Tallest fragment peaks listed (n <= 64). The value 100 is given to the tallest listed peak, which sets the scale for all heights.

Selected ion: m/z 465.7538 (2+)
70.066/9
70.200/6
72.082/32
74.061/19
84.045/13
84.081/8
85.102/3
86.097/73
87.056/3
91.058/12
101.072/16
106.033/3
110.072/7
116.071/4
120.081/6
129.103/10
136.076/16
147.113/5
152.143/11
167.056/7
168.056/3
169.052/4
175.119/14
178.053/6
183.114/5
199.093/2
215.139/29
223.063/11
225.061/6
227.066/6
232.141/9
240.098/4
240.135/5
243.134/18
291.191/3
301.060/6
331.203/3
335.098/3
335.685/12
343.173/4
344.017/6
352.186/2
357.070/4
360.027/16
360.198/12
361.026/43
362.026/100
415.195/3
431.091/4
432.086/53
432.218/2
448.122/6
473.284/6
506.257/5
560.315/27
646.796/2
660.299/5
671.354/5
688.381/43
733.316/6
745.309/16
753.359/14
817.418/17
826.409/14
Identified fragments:
  84.05 immonium E-H2O
  86.10 immonium L/I
  101.07 immonium Q
  175.12 y1
  215.14 a2
  232.14 y2
  243.13 b2
  335.69 y6-H2O(2+)
  343.17 y3-NH3
  360.20 y3
  473.28 y4
  560.32 y5
  671.35 y6-NH3
  688.38 y6
  817.42 y7
Peptide: IEQSLQGR
Estimated confidence: confident
Modifications: none
Intensity explained: 36%
Backbone bonds with an ion: 7 of 7
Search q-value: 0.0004
Protein match: TonB-linked outer membrane protein, SusC/RagA family (SAMN05444388_101374, A0A1M5GE35)
Position in protein: 138-145

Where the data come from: The sample was sourced from Flavobacterium johnsoniae. Conditions of this sample: strain: CJ1827 (streptomycin-resistant derivative of ATCC 17061); material: cell lysate; medium: Casitone Yeast Extract (CYE); extract: anti-GFP co-immunoprecipitation after DSSO cross-linking. Enzyme used for proteolysis: trypsin. Mass spectrometer used: Q Exactive Plus. These are deconvoluted peaks, so an ion of higher charge, the precursor included, can appear at its 1+ m/z.